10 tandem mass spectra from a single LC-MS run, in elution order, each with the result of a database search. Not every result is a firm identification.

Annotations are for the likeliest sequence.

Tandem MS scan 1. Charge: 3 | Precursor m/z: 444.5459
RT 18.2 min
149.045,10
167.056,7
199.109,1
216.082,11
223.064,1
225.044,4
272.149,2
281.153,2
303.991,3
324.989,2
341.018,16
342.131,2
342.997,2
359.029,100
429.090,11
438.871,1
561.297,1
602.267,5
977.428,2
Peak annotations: 561.297 [y4] | 281.153 [y4 2+] | 977.428 [y7 +DWD] | 602.267 [y9 2+ +PE] | 272.149 [y4-H2O 2+] | 438.871 [precursor-NH3 3+]
Rank 1: KPEDWDEREK (confidence 0.90)
PTMs: none
Calculated monoisotopic mass: 1330.6153 Da
Protein match: Calreticulin (calr, F1Q8W8)
Protein's organism: Danio rerio
Observed mass: 1330.616 Da

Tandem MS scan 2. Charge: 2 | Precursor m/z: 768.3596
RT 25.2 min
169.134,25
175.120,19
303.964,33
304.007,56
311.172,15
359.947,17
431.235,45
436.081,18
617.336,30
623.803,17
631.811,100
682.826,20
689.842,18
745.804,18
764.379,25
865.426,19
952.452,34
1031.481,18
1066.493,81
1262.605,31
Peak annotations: 175.120 [y1 +R] | 431.235 [y4 +GQA] | 617.336 [y6 +SV] | 764.379 [y7 +M[Oxidation]] | 865.426 [y8 +T] | 952.452 [y9 +S] | 1066.493 [y10 +N] | 1262.605 [y12 +PV] | 631.811 [y12 2+] | 311.172 [internal-PVN]
Rank 1: GDTPVNSTM[Oxidation]SVGQAR (confidence 0.99)
PTMs: oxidation on M9
Calculated monoisotopic mass: 1534.7046 Da
Protein match: Guanine nucleotide-binding protein subunit gamma (gng3, Q90Z40)
Protein's organism: Danio rerio
Observed mass: 1534.705 Da

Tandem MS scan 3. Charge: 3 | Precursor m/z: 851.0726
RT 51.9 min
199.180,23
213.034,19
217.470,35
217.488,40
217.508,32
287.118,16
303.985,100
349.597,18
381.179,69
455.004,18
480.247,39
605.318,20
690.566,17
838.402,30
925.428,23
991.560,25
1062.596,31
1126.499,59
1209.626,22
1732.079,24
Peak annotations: 381.179 [y3 +SM[Oxidation]K] | 480.247 [y4 +V] | 838.402 [y8] | 925.428 [y9 +S] | 1126.499 [y11 +SN] | 991.560 [b10] | 1062.596 [b11 +A] | 1209.626 [b12 +M[Oxidation]] | 605.318 [b12 2+] | 199.180 [a2]
Rank 1: LLTGEHVGALAM[Oxidation]SESNSGSDVVSM[Oxidation]K (confidence 0.90)
PTMs: oxidation on M12 and oxidation on M24
Calculated monoisotopic mass: 2550.1942 Da
Protein match: Isovaleryl-CoA dehydrogenase, mitochondrial (ivd, Q7ZTH9)
Protein's organism: Danio rerio
Observed mass: 2550.196 Da

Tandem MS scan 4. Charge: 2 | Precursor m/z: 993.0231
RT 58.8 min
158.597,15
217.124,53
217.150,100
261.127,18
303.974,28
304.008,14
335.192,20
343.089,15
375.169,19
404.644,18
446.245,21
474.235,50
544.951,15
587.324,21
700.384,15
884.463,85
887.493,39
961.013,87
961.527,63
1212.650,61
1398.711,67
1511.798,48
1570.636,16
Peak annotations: 335.192 [y3 +STK] | 887.493 [y8] | 1212.650 [y11 +PID] | 1398.711 [y13 +GE] | 1511.798 [y14 +I] | 261.127 [b2 +IM[Oxidation]] | 375.169 [b3 +N] | 474.235 [b4 +V] | 587.324 [b5 +I] | 446.245 [a4]
Rank 1: IM[Oxidation]NVIGEPIDERGPISTK (confidence 0.90)
PTMs: oxidation on M2
Calculated monoisotopic mass: 1984.0299 Da
Protein match: ATP synthase subunit beta (atp5f1b, A8WGC6)
Protein's organism: Danio rerio
Observed mass: 1984.032 Da

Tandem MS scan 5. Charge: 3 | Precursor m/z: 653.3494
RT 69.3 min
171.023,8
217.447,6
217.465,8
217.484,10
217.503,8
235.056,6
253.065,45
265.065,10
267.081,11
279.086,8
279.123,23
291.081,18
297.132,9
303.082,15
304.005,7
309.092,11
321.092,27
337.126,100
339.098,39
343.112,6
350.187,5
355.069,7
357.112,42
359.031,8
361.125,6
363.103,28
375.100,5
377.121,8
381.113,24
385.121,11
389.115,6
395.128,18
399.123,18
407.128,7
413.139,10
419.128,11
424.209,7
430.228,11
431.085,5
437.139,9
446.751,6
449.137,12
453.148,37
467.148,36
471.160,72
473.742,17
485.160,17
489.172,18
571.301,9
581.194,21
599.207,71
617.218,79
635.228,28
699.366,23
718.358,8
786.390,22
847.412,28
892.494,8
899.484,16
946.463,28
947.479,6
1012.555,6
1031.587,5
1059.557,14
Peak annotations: 430.228 [y4] | 699.366 [y7 +PTA] | 350.187 [y7 2+] | 786.390 [y8 +S] | 899.484 [y9 +L] | 1012.555 [y10 +I] | 571.301 [b6] | 718.358 [b7 +F] | 847.412 [b8 +E] | 424.209 [b8 2+] | 946.463 [b9 +V] | 473.742 [b9 2+] | 1059.557 [b10 +I]
Rank 1: RASGQAFEVILSPTAPDAK (confidence 0.90)
PTMs: none
Calculated monoisotopic mass: 1957.0269 Da
Protein match: Stathmin (stmn1b, Q568Q7)
Protein's organism: Danio rerio
Observed mass: 1957.026 Da

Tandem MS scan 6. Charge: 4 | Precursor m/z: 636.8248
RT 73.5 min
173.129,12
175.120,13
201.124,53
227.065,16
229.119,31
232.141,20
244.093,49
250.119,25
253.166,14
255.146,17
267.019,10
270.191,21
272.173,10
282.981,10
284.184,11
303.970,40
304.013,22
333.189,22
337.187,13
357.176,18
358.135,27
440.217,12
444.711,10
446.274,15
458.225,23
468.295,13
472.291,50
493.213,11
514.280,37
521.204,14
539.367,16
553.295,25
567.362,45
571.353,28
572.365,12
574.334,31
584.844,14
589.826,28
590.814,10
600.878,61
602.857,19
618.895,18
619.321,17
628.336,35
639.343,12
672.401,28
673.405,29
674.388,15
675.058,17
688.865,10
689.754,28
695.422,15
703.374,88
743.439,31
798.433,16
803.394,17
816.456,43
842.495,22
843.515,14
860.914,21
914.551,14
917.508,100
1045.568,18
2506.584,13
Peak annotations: 688.865 [y12 2+] | 803.394 [y15 2+ +GGD] | 860.914 [y16 2+ +D] | 270.191 [b2 +IR] | 468.295 [b4 +PT] | 567.362 [b5 +V] | 284.184 [b5 2+] | 695.422 [b6 +Q] | 253.166 [b2-NH3] | 175.120 [b3-H2O 2+] | 539.367 [a5]
Rank 1: IRPTVQEDGGDVLYHGFEDGIVK (confidence 0.90)
PTMs: none
Calculated monoisotopic mass: 2543.2656 Da
Protein match: NFU1 iron-sulfur cluster scaffold homolog, mitochondrial isoform X1 (nfu1, A0AC58G6J7)
Protein's organism: Danio rerio
Observed mass: 2543.270 Da
Likely also present: DLQTLEQLTGR (2+, m/z 637.34): 229.119 [b2] | 232.141 [y2] | 333.189 [y3] | 357.176 [b3] | 446.274 [y4] | 458.225 [b4] | 574.334 [y5] | 703.374 [y6] | 816.456 [y7] | 917.508 [y8] | 1045.568 [y9]

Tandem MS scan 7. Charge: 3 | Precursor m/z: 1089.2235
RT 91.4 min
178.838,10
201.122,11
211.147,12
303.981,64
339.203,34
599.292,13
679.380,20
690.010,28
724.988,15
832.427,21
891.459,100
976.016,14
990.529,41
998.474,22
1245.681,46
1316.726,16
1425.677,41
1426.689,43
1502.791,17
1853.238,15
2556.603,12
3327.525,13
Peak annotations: 679.380 [y6] | 891.459 [y8 +PD] | 990.529 [y9 +V] | 1245.681 [y12 +GVV] | 1316.726 [y13 +A] | 1502.791 [y15 +GE] | 832.427 [b8] | 599.292 [b11 2+ +AFM[Oxidation]] | 1425.677 [b13 +VE] | 211.147 [internal-PI] | 339.203 [internal-PIQ] | 1426.689 [b13 M+1]
Rank 1: ALQDPHVAAFM[Oxidation]VEPIQGEAGVVVPDAGYLQK (confidence 0.90)
PTMs: oxidation on M11
Calculated monoisotopic mass: 3264.6489 Da
Protein match: Ornithine aminotransferase, mitochondrial isoform X1 (oat, A0AC58GW67)
Protein's organism: Danio rerio
Observed mass: 3264.649 Da

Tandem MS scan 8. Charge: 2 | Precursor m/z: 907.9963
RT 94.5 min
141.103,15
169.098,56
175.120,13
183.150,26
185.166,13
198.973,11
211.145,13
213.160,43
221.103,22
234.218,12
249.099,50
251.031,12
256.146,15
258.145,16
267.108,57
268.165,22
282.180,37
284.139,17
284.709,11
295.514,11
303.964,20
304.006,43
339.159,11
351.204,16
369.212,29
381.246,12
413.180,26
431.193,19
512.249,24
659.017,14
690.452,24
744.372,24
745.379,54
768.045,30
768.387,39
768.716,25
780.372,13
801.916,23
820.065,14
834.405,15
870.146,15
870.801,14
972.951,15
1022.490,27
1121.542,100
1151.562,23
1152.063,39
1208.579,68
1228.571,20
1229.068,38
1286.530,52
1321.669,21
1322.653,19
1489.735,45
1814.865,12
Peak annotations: 175.120 [y1 +R] | 1121.542 [y10] | 1208.579 [y11 +S] | 1321.669 [y12 +L] | 1489.735 [y14 +PA] | 745.379 [y14 2+] | 801.916 [y15 2+ +L] | 213.160 [b2 +VL] | 185.166 [a2] | 258.145 [internal-GTV] | 282.180 [internal-LPA] | 369.212 [internal-PALS] | 431.193 [internal-PTMT]
Rank 1: VLLPALSPTMTMGTVQR (confidence 0.90)
PTMs: none
Calculated monoisotopic mass: 1813.9794 Da
Protein match: Acetyltransferase component of pyruvate dehydrogenase complex (dlat, Q804C3)
Protein's organism: Danio rerio
Observed mass: 1813.978 Da

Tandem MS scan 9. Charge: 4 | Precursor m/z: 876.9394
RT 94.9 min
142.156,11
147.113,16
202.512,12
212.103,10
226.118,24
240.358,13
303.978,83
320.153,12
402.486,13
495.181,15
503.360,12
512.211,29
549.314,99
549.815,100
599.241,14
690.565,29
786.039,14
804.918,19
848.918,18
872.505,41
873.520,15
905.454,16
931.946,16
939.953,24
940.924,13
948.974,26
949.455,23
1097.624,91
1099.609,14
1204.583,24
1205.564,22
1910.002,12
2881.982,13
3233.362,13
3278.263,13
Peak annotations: 147.113 [y1 +K] | 872.505 [y8] | 1097.624 [y10 +PQ] | 549.314 [y10 2+] | 804.918 [y16 2+] | 848.918 [b15 2+] | 905.454 [b16 2+ +L] | 948.974 [b17 2+ +S] | 1204.583 [b23 2+] | 939.953 [b17-H2O 2+] | 212.103 [internal-PN] | 226.118 [internal-PQ] | 512.211 [internal-PNGGGE] | 549.815 [y10 2+ M+1]
Rank 1: FNGGGHINHTIFWTNLSPNGGGEPQGELLEAIK (confidence 0.60)
Observed mass: 3503.728 Da

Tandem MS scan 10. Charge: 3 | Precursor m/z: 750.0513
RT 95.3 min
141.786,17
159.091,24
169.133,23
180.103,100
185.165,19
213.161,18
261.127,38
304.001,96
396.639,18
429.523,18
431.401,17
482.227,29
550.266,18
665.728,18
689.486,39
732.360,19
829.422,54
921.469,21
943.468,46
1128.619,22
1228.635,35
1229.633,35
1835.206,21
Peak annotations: 482.227 [y4] | 732.360 [y6 +HI] | 829.422 [y7 +P] | 943.468 [y8 +N] | 1228.635 [y11 +TAL] | 261.127 [b2 +LM[Oxidation]] | 1229.633 [y11 M+1]
Rank 1: LM[Oxidation]SESLMLVTALNPHIGYDK (confidence 0.90)
PTMs: oxidation on M2
Calculated monoisotopic mass: 2247.1279 Da
Protein match: Fumarate hydratase, mitochondrial (fh, Q7SX99)
Protein's organism: Danio rerio
Observed mass: 2247.132 Da

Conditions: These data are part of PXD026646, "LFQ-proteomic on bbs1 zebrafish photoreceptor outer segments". Sample origin: Danio rerio. Outer segments isolated from dissected retinae, sucrose gradient enrichment, iST kit digestion (trypsin), iRT spike-in; nanoLC C18 (M-Class) on Q Exactive HF-X, DDA top20 HCD, label-free quantification. Recorded for this sample: material: photoreceptor outer segments (retina); genotype: wild type sibling; time: adult, 5 months; extract: sucrose gradient enriched outer segments. The digest was prepared with trypsin. Frag. method: HCD.